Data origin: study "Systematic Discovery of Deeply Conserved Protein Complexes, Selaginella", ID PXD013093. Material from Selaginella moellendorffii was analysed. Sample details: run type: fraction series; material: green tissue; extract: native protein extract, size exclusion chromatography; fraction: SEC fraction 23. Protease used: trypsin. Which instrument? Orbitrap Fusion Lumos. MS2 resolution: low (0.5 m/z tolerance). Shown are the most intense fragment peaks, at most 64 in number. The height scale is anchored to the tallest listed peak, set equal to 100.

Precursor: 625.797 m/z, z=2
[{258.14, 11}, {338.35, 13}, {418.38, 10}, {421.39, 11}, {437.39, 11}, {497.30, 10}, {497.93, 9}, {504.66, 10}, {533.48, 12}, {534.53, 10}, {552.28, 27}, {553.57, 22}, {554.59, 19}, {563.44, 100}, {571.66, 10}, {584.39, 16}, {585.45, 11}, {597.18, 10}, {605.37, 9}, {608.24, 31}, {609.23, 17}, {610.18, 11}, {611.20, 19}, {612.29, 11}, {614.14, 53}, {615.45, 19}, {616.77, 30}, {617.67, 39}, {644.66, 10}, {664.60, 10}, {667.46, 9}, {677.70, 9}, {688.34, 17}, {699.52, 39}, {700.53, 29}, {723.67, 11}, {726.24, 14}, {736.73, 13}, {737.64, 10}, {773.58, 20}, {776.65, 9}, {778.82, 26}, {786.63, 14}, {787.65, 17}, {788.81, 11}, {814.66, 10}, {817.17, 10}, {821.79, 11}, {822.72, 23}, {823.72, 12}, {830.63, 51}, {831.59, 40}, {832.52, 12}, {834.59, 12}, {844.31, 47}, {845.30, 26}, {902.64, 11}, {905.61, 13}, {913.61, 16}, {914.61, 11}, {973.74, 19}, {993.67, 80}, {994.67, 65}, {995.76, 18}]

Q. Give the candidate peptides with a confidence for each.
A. SGIYMDFVYR [very strong, 99%]

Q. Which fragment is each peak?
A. 258.14 (b3), 338.35 (y2), 421.39 (b4), 437.39 (y3), 552.28 (b5), 584.39 (y4), 667.46 (b6), 699.52 (y5), 814.66 (b7), 830.63 (y6), 913.61 (b8), 914.61 (b8 isotope), 993.67 (y7), 994.67 (y7 isotope)

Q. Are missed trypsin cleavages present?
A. Zero.

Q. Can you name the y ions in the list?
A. y2, y3, y4, y5, y6 and y7.